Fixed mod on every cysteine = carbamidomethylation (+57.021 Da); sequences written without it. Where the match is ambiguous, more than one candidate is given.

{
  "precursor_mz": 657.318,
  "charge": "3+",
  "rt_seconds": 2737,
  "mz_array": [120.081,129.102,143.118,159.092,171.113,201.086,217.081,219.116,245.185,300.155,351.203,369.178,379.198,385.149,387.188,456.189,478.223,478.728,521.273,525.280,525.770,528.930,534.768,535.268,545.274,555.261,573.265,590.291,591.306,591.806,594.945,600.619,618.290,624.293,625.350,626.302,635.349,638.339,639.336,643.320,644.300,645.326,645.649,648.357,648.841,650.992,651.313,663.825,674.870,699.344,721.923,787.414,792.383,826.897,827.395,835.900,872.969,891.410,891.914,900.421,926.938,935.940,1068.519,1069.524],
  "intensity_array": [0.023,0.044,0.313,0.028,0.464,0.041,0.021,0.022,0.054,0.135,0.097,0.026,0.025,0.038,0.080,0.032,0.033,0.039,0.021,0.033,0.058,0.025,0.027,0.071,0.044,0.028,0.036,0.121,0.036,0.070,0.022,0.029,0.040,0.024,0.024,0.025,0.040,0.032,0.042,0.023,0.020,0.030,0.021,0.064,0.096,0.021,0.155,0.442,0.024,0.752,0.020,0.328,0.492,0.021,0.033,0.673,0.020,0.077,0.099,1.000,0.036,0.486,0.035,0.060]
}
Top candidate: VAESWAFEQVEERFSR (99%)
Modifications: none
Theoretical neutral mass: 1968.9330 Da
Intensity explained: 78%
Fragment matches: 525.77 is y8²⁺; 590.29 is y9²⁺; 663.83 is y10²⁺; 699.34 is y11²⁺; 792.38 is y12²⁺; 835.90 is y13²⁺; 900.42 is y14²⁺; 600.62 is y14³⁺; 935.94 is y15²⁺; 624.29 is y15³⁺; 171.11 is b2; 300.16 is b3; 387.19 is b4; 573.27 is b5; 644.30 is b6; 826.90 is y13-H2O²⁺; 891.41 is y14-H2O²⁺; 891.91 is y14-NH3²⁺; 926.94 is y15-H2O²⁺; 369.18 is b4-H2O; 555.26 is b5-H2O; 143.12 is a2; 545.27 is a5; 651.31 is precursor-H2O³⁺; 201.09 is internal-AE; 217.08 is internal-ES; 120.08 is imm F; 159.09 is imm W; 827.40 is y13-H2O²⁺ iso1

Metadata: Precursor fragmentation: HCD. The peptides are synthetic standards.